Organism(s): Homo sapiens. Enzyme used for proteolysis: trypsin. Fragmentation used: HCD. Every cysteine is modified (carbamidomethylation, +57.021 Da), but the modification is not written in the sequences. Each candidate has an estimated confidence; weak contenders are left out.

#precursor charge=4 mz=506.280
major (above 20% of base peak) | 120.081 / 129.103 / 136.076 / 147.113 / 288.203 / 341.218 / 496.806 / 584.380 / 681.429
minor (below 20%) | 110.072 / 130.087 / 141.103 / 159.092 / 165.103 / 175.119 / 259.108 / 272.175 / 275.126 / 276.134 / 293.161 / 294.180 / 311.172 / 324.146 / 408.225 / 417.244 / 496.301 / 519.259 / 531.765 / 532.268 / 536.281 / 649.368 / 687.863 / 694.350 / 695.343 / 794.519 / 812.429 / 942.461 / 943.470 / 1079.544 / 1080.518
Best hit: VKFQAKLEHEYIQNFK
P(correct): 0.90
Not ruled out: none
Modifications: none
Calculated mass: 2021.0734 Da
Share of listed intensity explained: 45%
Bond coverage: 6 of 15
Source protein: Microtubule-associated protein RP/EB family member 1 (MAPRE1, Q15691)
Position in protein: 61-76
Interpreted peaks: 110.072 = imm(H), 120.081 = imm(F), 129.103 = y1-H2O, 130.087 = y1-NH3, 136.076 = imm(Y), 147.113 = y1, 294.180 = y2, 408.225 = y3, 519.259 = y4-NH3, 536.281 = y4, 649.368 = y5, 812.429 = y6